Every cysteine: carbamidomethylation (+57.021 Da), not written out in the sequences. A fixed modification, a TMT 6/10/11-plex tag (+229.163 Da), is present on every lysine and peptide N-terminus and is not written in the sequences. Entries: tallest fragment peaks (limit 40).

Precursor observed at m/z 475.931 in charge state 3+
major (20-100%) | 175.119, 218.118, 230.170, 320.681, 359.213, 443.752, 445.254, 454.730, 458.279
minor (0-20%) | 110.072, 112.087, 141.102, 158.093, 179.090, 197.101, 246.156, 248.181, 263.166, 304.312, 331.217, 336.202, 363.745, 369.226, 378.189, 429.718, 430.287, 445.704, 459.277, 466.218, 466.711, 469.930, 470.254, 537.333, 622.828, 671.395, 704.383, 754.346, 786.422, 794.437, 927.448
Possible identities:
#1 RGLDDDRPPR (very likely)
Formula: C56[13C]4H101N20[15N]O19
Bond coverage: 5 of 9
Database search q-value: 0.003
Species: Rattus norvegicus
Observed mass: 1424.771 Da
Residues the ladder does not order: R1-D4
Annotated peaks:
112.09	immonium R-NH3
158.09	y(1)-NH3
175.12	y(1)
230.17	whole tag
263.17	y(4) 2+
320.68	y(5) 2+
336.20	b(4) 2+
369.23	y(3)
378.19	y(6) 2+
469.93	precursor-H2O 3+
470.25	precursor-NH3 3+
671.40	b(4)
786.42	b(5)

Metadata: The biological source of the sample is Rattus norvegicus. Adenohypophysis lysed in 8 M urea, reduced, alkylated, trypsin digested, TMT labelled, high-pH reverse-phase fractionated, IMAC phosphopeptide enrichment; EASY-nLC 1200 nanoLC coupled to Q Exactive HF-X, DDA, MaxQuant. Sample conditions: material: adenohypophysis; multiplexed conditions: negative control and GnRH (gonadorelin) treated. The protease here was trypsin. Fragmentation technique: HCD.